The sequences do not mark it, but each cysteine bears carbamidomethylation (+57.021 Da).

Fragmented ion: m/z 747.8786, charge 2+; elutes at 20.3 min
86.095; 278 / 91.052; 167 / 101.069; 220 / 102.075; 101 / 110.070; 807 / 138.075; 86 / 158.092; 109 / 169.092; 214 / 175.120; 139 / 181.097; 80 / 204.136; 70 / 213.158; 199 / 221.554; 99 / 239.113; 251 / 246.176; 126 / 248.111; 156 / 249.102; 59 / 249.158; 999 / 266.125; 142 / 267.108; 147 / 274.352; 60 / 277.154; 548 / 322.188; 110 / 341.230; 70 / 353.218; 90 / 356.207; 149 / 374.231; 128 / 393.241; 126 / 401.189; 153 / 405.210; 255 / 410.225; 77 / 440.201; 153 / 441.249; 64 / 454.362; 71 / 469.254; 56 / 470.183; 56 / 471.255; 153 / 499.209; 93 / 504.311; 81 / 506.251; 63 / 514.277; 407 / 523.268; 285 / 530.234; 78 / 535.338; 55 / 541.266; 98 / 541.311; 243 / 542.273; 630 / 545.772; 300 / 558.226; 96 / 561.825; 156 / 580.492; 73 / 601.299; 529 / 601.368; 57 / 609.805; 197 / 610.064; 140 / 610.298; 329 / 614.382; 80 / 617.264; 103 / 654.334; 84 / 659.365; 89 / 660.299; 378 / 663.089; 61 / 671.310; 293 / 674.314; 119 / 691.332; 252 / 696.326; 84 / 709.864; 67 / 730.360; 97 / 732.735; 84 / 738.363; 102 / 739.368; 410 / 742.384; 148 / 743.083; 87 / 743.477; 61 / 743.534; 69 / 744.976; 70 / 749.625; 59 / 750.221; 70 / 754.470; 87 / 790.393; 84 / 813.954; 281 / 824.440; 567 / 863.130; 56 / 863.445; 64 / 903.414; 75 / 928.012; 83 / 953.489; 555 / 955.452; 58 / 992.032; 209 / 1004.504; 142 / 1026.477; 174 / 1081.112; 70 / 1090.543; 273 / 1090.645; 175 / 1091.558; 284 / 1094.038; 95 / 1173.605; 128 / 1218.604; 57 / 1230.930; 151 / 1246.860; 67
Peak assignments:
175.120,y1 +R
322.188,y2 +F
469.254,y3 +F
654.334,y5 +NA
824.440,y7 +GI
953.489,y8 +E
1090.543,y9 +H
545.772,y9 2+
1218.604,y10 +Q
609.805,y10 2+
691.332,y11 2+ +Y
277.154,b2 +IY
405.210,b3 +Q
542.273,b4 +H
671.310,b5 +E
955.452,b8 +GIN
158.092,y1-NH3
523.268,y4-NH3
601.299,y10-NH3 2+
249.158,a2
514.277,a4
739.368,p-NH3 2+
239.113,internal HE-CO
266.125,internal QH
267.108,internal HE
558.226,internal YQHE
86.095,imm(L/I)
101.069,imm(Q)
110.070,imm(H)
Best candidate: IYQHEGINAFFR
ID confidence: near certain, 99%
Mods: none
Elemental formula: C70H99N19O18
Calculated monoisotopic mass: 1493.7415 Da
Precursor error: +0.7 ppm
Bonds covered: 10 of 11
Protein match: ADP/ATP translocase (SLC25A31, F7DPW3)
Residues: 275-286
Taxon: Equus caballus
Precursor neutral mass: 1493.743 Da
Order not shown by the fragments: G6-I7

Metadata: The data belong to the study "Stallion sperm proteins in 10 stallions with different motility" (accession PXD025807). The sample material stems from Equus caballus. The sample: material: spermatozoa; method: reversed-phase UHPLC, positive ESI, Q-TOF, auto MS/MS, label-free. Protein digestion was performed with trypsin. Dissociation method: CID.